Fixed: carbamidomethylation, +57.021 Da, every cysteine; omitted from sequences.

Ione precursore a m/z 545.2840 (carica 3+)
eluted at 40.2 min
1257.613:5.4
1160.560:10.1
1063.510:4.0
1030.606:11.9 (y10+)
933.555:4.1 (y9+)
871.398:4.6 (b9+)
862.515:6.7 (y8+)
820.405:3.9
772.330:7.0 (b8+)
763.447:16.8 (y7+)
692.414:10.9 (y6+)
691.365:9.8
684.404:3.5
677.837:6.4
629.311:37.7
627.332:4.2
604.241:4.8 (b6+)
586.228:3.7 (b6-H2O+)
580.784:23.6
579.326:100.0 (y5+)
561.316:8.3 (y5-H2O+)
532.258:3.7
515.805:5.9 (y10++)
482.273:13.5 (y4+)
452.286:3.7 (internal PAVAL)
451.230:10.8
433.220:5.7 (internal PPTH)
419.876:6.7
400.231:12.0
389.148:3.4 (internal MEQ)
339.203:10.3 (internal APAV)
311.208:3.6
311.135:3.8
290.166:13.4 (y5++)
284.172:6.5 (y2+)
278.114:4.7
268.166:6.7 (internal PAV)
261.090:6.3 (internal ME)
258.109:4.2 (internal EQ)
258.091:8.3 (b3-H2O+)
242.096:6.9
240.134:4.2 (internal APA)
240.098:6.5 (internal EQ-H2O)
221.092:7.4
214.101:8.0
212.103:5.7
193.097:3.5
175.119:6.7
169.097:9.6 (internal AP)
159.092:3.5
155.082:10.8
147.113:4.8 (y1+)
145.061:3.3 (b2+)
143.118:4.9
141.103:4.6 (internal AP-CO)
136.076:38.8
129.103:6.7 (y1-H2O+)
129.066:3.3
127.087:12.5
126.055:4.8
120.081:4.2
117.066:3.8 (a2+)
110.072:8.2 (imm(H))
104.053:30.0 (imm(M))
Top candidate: GSMEQAPAVALPPTHK [confident, 99%]
Chemical formula: C71H116N20O22S | Calculated monoisotopic mass: 1632.8294 Da | Mass error: +0.5 ppm | Explained intensity: 56% | Bond coverage: 10 of 15 | Protein's organism: Homo sapiens | Stretches of unproven order: G1-S2, M3-A6, P13-T14
Another precursor seems to contribute: YGGPPPGWEGPHPQR (3+, m/z 544.60): y1+ 175.119, b2+ 221.092, b3+ 278.114, y3+ 400.231, y6+ 691.365, y7+ 820.405, y9+ 1063.510, y10+ 1160.560, y11+ 1257.613

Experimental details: organism=Homo sapiens. Peptides were generated by digestion with trypsin. The fragments were produced by HCD.